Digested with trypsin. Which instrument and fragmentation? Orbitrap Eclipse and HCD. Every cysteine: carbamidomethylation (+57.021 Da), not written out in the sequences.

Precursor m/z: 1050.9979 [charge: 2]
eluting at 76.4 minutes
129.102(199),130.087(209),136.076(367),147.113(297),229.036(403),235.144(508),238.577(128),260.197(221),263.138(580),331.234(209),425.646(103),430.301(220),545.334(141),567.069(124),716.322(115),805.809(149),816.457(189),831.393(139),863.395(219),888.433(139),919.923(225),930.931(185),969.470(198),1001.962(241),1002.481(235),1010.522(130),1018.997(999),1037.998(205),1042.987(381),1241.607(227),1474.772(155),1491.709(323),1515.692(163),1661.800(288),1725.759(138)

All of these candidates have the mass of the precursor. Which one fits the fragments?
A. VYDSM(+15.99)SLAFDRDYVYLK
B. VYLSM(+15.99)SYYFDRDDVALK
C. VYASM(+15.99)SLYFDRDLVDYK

Best fit: B

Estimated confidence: 0.99
What each peak is: 1018.997 [prec-CH4SO^2+], 263.138 [b2], 235.144 [a2], 136.076 [imm(Y)], 1491.709 [y12], 147.113 [y1], 1241.607 [y10], 919.923 [y15^2+], 260.197 [y2], 430.301 [y4], 863.395 [y14^2+], 331.234 [y3], 130.087 [y1-NH3], 129.102 [y1-H2O], 816.457 [y7], 545.334 [y5], 831.393 [y14-CH4SO^2+], 1725.759 [y14]